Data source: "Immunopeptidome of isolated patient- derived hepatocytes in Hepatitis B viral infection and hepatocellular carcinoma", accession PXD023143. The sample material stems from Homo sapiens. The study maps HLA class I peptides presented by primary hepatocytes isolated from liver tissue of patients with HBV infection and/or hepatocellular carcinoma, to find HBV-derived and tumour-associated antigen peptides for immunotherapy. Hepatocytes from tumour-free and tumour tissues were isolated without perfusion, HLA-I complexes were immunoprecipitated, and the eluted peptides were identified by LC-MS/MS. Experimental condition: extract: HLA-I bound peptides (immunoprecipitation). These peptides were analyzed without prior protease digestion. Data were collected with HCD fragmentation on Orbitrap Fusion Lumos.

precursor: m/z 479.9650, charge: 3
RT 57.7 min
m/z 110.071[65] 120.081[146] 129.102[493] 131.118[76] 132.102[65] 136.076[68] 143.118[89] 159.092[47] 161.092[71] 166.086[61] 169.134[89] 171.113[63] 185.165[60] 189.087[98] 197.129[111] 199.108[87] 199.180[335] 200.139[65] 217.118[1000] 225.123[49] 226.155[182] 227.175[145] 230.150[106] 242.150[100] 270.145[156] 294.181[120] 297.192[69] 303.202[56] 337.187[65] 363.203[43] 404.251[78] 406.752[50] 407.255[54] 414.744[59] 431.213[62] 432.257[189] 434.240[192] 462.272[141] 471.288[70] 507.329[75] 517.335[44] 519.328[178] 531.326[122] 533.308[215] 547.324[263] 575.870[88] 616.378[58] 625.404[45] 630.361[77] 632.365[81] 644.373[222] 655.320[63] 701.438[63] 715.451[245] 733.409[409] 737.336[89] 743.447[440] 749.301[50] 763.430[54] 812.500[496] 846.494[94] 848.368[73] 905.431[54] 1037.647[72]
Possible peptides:
1. TSVLPKPALVASRV - 99%
Chemical formula: C65H116N18O18
Taxon: Homo sapiens
Order not fixed by the main ion series: T1-S2, P5-K6, A8-L9, A11-V14
Marked peaks: 432.26 (y4); 531.33 (y5); 715.45 (y7); 812.50 (y8); 406.75 (y8(2+)); 1037.65 (y10); 519.33 (y10(2+)); 575.87 (y11(2+)); 625.40 (y12(2+)); 189.09 (b2); 270.15 (b3-H2O); 161.09 (a2); 297.19 (int. KPA); 507.33 (int. PKPAL)
Probable co-eluting peptide: ILTDITKGV/2 at m/z 480.29, with 227.18 (b2); 303.20 (y3); 404.25 (y4); 517.34 (y5); 632.37 (y6); 733.41 (y7); 846.49 (y8)